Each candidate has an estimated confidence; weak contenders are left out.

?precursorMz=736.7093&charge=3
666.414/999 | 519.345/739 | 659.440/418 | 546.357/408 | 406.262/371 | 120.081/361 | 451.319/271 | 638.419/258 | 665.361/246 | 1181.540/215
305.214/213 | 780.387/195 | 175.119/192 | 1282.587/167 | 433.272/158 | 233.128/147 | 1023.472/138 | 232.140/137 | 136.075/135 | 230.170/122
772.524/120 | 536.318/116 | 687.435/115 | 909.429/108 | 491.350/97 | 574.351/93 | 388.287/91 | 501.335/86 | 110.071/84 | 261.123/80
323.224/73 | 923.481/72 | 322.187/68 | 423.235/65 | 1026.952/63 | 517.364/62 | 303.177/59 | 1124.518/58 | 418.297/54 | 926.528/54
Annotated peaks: b3 (666.414), b2 (519.345), b1 (406.262), immonium F (120.081), a3 (638.419), y5 (665.361), y10 (1181.540), tag ion (305.214), y6 (780.387), y1 (175.119), y11 (1282.587), int. PY-CO (233.128), y8 (1023.472), immonium Y (136.075), y4 (536.318), y7 (909.429), a2 (491.350), b2-H2O (501.335), int. PY (261.123), y2 (322.187), y3 (423.235), y9 (1124.518), b5 (926.528)
Candidates:
1. [TMTpro]-TLFPYTGTNEDELTFR (secure, 99%)
Mods: a TMTpro tag on the N-terminus
Calculated mass: 2207.1071 Da
Intensity explained: 68%
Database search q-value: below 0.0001
Protein match: CD2-associated protein (Cd2ap, Q9JLQ0)
Observed mass: 2207.106 Da

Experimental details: Derived from Mus musculus. Sample conditions: material: chondrocytes; extract: total protein (unenriched); fraction: 06. Digest: trypsin. Spectra from Orbitrap Fusion Lumos.